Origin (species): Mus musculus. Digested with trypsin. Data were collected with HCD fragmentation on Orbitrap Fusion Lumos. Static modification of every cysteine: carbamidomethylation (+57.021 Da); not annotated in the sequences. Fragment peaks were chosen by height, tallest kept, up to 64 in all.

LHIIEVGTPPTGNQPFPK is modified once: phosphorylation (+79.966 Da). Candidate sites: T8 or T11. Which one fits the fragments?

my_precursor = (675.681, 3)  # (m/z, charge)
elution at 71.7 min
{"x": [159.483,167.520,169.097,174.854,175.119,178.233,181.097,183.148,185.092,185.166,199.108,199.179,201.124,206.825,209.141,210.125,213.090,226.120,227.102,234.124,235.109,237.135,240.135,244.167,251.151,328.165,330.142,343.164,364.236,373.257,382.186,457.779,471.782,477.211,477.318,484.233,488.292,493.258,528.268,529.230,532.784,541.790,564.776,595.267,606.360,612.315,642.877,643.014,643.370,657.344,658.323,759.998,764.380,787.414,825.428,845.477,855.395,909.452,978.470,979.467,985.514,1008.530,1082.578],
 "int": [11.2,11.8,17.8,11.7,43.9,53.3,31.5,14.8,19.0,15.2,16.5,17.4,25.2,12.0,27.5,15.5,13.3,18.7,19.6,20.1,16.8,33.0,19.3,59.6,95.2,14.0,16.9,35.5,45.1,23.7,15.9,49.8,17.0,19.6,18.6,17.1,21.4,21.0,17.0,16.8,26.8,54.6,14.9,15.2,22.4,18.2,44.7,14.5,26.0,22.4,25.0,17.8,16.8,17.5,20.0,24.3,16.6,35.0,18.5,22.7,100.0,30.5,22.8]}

The site turns out to be T8: LHIIEVGT(+79.97)PPTGNQPFPK. Ion evidence (y10^2 at 541.790, y9 at 985.514 and y10 at 1082.578) fits T8, not T11.

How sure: 0.99
Peak annotations: 985.514 y9, 251.151 b2, 244.167 y2, 541.790 y10^2, 364.236 b3, 532.784 y10-H2O^2, 845.477 b8-H3PO4, 1082.578 y10, 606.360 b5, 488.292 y4, 493.258 y9^2, 477.318 b4, 787.414 y7, 471.782 b9-H3PO4^2, 643.014 p-H3PO4^3